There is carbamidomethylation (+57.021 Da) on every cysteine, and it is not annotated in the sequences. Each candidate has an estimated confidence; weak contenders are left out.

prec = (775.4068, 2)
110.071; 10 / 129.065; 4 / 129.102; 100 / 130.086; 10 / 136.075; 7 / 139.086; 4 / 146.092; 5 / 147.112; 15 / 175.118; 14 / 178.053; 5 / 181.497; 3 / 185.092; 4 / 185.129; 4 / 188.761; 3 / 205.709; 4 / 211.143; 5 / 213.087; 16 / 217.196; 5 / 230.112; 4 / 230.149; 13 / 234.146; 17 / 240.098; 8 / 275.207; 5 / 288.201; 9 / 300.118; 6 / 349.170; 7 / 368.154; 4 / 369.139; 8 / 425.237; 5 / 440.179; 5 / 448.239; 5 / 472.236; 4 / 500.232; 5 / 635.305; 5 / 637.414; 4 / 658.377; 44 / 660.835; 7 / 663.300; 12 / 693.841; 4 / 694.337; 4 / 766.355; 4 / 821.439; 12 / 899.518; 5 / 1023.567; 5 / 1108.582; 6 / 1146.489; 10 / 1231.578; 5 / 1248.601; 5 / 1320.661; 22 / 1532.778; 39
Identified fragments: 147.112 = y1 +K, 234.146 = y2 +S, 349.170 = y3 +D, 448.239 = y4 +V, 658.377 = y6 +PL, 821.439 = y7 +Y, 1108.582 = y10 +SSL, 1320.661 = y12 +PD, 660.835 = y12++, 230.149 = b2 +TK, 129.102 = y1-H2O, 130.086 = y1-NH3, 693.841 = b13-NH3++, 300.118 = internal-PDS, 425.237 = internal-PLVD, 500.232 = internal-PDSSL, 663.300 = internal-PDSSLY, 136.075 = immonium Y, 694.337 = b13-NH3++ iso1
Hits: {"TKPDSSLYPLVDSK": "99%"}
Mass error: -2.9 ppm; Share of listed intensity explained: 58%; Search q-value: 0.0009; Source protein: Serine/arginine repetitive matrix 2 (Srrm2, A0A8I6A2Y2); Position in protein: 1105-1118; Species: Rattus norvegicus; Precursor neutral mass: 1548.799 Da

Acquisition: The biological source of the sample is Rattus norvegicus. Conditions of this sample: material: bone marrow mesenchymal stem cells (lysate); pull-down: anti-IPO7 antibody; extract: immunoprecipitate. The proteins were cleaved with trypsin. The data come from Q Exactive. Fragment m/z values are singly charged equivalents where a charge could be assigned, and as recorded otherwise.